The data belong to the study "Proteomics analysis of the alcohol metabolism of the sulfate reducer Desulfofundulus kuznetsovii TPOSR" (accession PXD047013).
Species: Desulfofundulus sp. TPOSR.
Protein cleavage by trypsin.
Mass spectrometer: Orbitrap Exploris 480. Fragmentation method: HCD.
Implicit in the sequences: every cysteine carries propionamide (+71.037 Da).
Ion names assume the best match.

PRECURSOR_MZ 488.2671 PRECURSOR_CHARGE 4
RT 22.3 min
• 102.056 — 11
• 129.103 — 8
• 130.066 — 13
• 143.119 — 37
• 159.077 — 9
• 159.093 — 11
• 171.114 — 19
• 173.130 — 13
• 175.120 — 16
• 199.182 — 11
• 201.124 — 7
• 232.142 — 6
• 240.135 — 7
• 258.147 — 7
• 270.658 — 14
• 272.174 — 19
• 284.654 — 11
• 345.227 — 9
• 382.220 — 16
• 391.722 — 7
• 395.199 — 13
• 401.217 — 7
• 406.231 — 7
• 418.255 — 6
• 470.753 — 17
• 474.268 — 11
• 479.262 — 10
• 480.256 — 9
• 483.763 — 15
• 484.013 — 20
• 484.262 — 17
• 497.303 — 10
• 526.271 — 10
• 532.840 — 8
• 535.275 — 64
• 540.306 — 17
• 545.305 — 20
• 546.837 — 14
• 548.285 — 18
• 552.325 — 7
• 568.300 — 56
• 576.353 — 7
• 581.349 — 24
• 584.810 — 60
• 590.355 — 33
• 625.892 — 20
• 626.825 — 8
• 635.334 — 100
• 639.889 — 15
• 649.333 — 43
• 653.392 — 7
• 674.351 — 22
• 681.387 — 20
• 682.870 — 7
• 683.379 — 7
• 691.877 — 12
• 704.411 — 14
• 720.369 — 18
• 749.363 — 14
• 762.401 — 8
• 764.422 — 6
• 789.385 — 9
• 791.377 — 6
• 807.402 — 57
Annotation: y1 at 175.120 | y6²⁺ at 406.231 | y7²⁺ at 470.753 | y8²⁺ at 535.275 | y9²⁺ at 584.810 | y10²⁺ at 635.334 | y11²⁺ at 691.877 | b4 at 382.220 | b5 at 568.300 | b5²⁺ at 284.654 | b6 at 681.387 | b7²⁺ at 391.722 | y8-H2O²⁺ at 526.271 | y10-NH3²⁺ at 626.825 | y11-H2O²⁺ at 682.870 | b7-H2O at 764.422 | a5 at 540.306 | a6 at 653.392 | parent-H2O⁴⁺ at 483.763 | parent-NH3⁴⁺ at 484.013 | TV-CO internal at 173.130 | TV internal at 201.124 | WLT internal at 401.217 | imm E at 102.056 | imm W at 159.093 | parent-NH3⁴⁺+i at 484.262
Sequence: RPAGWLTVEETHRLER [99%]
Modified residues: none | Formula: C85H136N28O25 | Calculated monoisotopic mass: 1949.0231 Da | Precursor error: +8.3 ppm | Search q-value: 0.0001 | From protein: Adenosylcobinamide kinase (SAMN02745219_00359, A0A1M6B9N3) | Position in protein: 53-68 | Measured neutral mass: 1949.039 Da | Residues whose order the peaks leave open: R1-G4, T11-E15